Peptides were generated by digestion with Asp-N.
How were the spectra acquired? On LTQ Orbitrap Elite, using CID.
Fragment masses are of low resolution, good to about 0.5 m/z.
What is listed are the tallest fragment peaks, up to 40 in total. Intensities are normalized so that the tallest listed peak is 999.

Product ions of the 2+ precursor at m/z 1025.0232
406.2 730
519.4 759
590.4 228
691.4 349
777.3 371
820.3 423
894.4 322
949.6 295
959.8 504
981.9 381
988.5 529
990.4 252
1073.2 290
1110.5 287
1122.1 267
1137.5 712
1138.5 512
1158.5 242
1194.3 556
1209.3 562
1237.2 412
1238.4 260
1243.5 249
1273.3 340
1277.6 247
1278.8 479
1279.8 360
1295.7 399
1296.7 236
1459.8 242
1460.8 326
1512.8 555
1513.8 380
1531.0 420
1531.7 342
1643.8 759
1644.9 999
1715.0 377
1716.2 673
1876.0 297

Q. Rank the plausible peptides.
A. DLIITVVSAMGEETALAC(cam)R, 99%

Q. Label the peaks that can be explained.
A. y(3) (406.2), y(4) (519.4), y(5) (590.4), y(6) (691.4), y(7) (820.3), y(8) (949.6), y(10) (1137.5), y(10) isotope (1138.5), y(12)-H2O (1277.6), y(12) (1295.7), y(12) isotope (1296.7), b(14) (1459.8), b(15)-H2O (1512.8), b(15)-H2O isotope (1513.8), b(16) (1643.8), b(17) (1715.0)

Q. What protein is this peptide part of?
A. Eukaryotic translation initiation factor 5A-1 (tif51a, P56289), residues 134 to 152.

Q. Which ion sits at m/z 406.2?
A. Peak m/z 406.2 -> y(3): the last 3 residues (ACR), charge 1+.